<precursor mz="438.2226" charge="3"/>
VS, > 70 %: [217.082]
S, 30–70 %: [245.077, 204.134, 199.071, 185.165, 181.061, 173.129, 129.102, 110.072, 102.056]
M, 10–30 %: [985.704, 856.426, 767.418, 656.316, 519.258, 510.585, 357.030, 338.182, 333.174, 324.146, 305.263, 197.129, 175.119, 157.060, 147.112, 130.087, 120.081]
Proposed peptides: {"DEVLTVHWQ[Deamidated]GK": "99%"}
Modified residues: deamidation on Q9
Formula: C59H89N15O19
Monoisotopic mass: 1311.6459 Da
Precursor mass error: +0.0 ppm
Share of listed intensity explained: 60%
Backbone bonds with an ion: 7 of 10
Measured neutral mass: 1311.646 Da
Fragment assignments: 102.056 is imm. E, 110.072 is imm. H, 129.102 is y1-H2O, 130.087 is y1-NH3, 147.112 is y1, 204.134 is y2, 217.082 is a2, 245.077 is b2, 324.146 is int(HW), 333.174 is y3, 338.182 is int(TVH), 519.258 is y4, 656.316 is y5, 856.426 is y7

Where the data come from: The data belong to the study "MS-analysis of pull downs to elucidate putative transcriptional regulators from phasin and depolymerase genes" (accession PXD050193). Organism: Cupriavidus necator H16. Sample details: strain: Re2058/pCB113 (derived from H16); material: promoter pull-down eluate from crude protein extract; medium: mineral salts medium with canola oil and urea; treatment: promoter DNA pull-down. Proteins were digested with trypsin. Instrument of acquisition: Q Exactive HF. Fragment m/z values are singly charged equivalents where a charge could be assigned, and as recorded otherwise.